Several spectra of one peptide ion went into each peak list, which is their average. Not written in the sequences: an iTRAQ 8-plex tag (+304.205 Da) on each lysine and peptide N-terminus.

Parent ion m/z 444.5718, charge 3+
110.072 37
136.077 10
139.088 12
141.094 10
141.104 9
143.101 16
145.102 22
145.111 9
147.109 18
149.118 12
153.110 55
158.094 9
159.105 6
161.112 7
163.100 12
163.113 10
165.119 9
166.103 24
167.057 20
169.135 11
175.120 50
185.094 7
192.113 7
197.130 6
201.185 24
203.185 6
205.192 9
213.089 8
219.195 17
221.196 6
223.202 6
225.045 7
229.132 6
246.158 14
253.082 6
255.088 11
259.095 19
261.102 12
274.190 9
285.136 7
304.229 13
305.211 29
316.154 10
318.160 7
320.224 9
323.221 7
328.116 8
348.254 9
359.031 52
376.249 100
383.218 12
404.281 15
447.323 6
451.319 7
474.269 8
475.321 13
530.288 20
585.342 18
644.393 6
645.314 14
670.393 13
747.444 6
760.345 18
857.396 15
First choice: AVPDDFHAR (confident, 99%)
Mods: only the fixed ones
Calculated monoisotopic mass: 1330.6937 Da
Intensity explained: 38%
Ion assignments:
110.072 37 Imm-H
136.077 10 unknown
139.088 12 unknown
141.094 10 unknown
141.104 9 unknown
143.101 16 unknown
145.102 22 unknown
145.111 9 unknown
147.109 18 unknown
149.118 12 unknown
153.110 55 unknown
158.094 9 y1-NH3
159.105 6 unknown
161.112 7 unknown
163.100 12 unknown
163.113 10 unknown
165.119 9 unknown
166.103 24 unknown
167.057 20 unknown
169.135 11 unknown
175.120 50 y1
185.094 7 unknown
192.113 7 y3²⁺
197.130 6 unknown
201.185 24 unknown
203.185 6 unknown
205.192 9 unknown
213.089 8 unknown
219.195 17 unknown
221.196 6 unknown
223.202 6 unknown
225.045 7 unknown
229.132 6 y2-NH3
246.158 14 y2
253.082 6 unknown
255.088 11 unknown
259.095 19 unknown
261.102 12 unknown
274.190 9 unknown
285.136 7 unknown
304.229 13 unknown
305.211 29 cleaved tag
316.154 10 unknown
318.160 7 unknown
320.224 9 unknown
323.221 7 unknown
328.116 8 internal-PDD
348.254 9 a1
359.031 52 unknown
376.249 100 b1
383.218 12 y3
404.281 15 unknown
447.323 6 a2
451.319 7 unknown
474.269 8 unknown
475.321 13 b2
530.288 20 y4
585.342 18 unknown
644.393 6 unknown
645.314 14 y5
670.393 13 unknown
747.444 6 unknown
760.345 18 y6
857.396 15 y7

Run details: Biological source: Escherichia coli. Fragment ions were generated by HCD.